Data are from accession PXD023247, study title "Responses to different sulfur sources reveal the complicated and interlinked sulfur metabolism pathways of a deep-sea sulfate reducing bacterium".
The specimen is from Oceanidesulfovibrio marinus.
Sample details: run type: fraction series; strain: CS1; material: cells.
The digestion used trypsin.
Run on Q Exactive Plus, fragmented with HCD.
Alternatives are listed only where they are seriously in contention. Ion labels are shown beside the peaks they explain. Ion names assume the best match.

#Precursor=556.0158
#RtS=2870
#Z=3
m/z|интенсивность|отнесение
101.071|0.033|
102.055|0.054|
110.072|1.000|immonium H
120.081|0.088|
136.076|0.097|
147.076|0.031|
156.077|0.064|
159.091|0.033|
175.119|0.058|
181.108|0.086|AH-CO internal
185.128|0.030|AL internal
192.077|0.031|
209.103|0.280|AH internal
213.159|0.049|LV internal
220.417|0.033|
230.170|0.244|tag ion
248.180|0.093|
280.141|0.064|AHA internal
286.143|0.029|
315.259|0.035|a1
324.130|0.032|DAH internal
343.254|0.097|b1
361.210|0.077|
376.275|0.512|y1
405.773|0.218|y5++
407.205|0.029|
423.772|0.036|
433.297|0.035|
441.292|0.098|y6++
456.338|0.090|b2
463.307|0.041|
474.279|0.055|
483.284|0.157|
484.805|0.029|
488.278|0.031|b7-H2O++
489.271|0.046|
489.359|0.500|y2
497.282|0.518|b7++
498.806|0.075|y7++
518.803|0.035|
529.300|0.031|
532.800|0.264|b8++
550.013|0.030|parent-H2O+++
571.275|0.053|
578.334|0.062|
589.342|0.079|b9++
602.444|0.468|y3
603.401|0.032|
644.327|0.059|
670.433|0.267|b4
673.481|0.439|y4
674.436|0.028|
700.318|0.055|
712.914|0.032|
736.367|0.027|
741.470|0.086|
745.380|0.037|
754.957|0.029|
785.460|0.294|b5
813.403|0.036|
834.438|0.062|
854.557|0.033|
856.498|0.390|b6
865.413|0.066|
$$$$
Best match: (tmt)-LLVDDAHALLK(tmt)
Chance of being right: 99%
Modified residues: a TMT 6/10/11-plex tag on the N-terminus and a TMT 6/10/11-plex tag on K11
Explained intensity: 76%
Backbone bonds with an ion: 9 of 10
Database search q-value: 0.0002
Protein: DUF883 domain-containing protein (E8L03_04145, A0ABX6NC45)
Position in protein: 47-57
Measured neutral mass: 1665.026 Da